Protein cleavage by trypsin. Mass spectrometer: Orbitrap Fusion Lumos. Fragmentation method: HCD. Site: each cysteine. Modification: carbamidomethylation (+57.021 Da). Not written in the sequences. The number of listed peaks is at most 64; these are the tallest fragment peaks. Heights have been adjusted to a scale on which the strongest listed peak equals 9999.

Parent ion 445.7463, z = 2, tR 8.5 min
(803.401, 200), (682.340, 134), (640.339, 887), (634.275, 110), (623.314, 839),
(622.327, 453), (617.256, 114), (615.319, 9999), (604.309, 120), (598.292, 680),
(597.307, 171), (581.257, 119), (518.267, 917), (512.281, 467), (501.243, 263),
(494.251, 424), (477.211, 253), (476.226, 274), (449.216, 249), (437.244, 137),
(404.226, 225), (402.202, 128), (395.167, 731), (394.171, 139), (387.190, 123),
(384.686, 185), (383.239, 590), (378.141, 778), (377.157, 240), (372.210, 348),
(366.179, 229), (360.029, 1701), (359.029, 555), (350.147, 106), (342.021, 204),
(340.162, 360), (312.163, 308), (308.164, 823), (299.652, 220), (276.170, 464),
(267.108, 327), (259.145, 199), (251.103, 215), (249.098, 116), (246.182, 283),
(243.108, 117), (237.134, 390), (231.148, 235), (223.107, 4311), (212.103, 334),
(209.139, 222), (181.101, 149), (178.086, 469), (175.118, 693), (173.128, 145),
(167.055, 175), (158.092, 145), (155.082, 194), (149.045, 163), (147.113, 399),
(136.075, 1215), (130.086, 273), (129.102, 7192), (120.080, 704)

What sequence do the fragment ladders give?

Given a precursor m/z of 445.7463 and a charge of 2+, the neutral mass equals 889.478 Da.

y series, reading in from the C-terminus, initial value water plus a proton (19.018):
y1 175.118: +156.100 = R
y3 404.226: +229.108 = a mass that would fit Q + T
y4 518.267: +114.041 = N
Between the last y ion and the whole peptide (MH+): 372.22 = a gap (residues unknown)

b series (read from the N-terminus; start 1.007, a proton):
b2 276.170: +275.163 = a mass that would fit F + K
b(n) 615.319: +339.149 = a gap (residues unknown)
From the final b ion to the full peptide (MH+, water subtracted): 257.16 = a mass that would fit E + K, or R + T

Joining the ladders at b 276.170 and y 518.267: 97.06 = P
Joining the ladders at b 615.319 and y 404.226: 128.05 = Q
Joining the ladders at b 615.319 and y 175.118: 101.06 = T

That gives [275.163]PNQTR; these steps do not settle the rest.

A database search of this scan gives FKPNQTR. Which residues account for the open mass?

275.163 = FK (calculated 275.163)
Whole peptide: calculated 889.477 Da, measured 889.478.

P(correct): 99%
Fragment ions: 120.080: imm F | 158.092: y1-NH3 | 175.118: y1 | 259.145: b2-NH3 | 276.170: b2 | 299.652: b5-NH3(2+) | 308.164: b5(2+) | 340.162: int. PNQ | 372.210: y6(2+) | 404.226: y3 | 501.243: y4-NH3 | 518.267: y4 | 597.307: b5-H2O | 598.292: b5-NH3 | 615.319: b5
Another precursor seems to contribute: SYQEHVK (2+, m/z 445.72): 147.113: y1 | 246.182: y2 | 251.103: b2 | 383.239: y3 | 512.281: y4 | 640.339: y5 | 803.401: y6